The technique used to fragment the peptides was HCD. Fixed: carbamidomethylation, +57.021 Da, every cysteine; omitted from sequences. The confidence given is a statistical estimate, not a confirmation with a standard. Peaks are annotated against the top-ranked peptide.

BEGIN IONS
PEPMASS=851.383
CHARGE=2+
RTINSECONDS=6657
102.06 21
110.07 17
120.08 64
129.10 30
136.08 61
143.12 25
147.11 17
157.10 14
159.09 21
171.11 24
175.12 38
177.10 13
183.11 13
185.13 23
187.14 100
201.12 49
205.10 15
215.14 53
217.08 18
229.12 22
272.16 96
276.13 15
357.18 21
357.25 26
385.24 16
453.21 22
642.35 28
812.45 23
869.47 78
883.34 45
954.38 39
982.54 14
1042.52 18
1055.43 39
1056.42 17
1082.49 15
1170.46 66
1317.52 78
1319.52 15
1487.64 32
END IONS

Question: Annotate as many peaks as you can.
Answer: {"175.12": "y1", "453.21": "y3", "883.34": "y7", "954.38": "y8", "1055.43": "y9", "1170.46": "y10", "1317.52": "y11", "1487.64": "y13", "215.14": "b2", "272.16": "b3", "385.24": "b4", "187.14": "a2", "357.25": "a4", "143.12": "LG-CO internal", "171.11": "LG internal", "217.08": "DT internal", "102.06": "immonium E", "120.08": "immonium F", "136.08": "immonium Y"}

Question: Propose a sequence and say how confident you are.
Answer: TLGLFDTAGQ[Deamidated]EDYDR [very high, 99%]

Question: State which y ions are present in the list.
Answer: y1, y3, y7, y8, y9, y10, y11 and y13.

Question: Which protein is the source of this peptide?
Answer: Cell division control protein 42 homolog (CDC42, P60953), residues 52 to 66.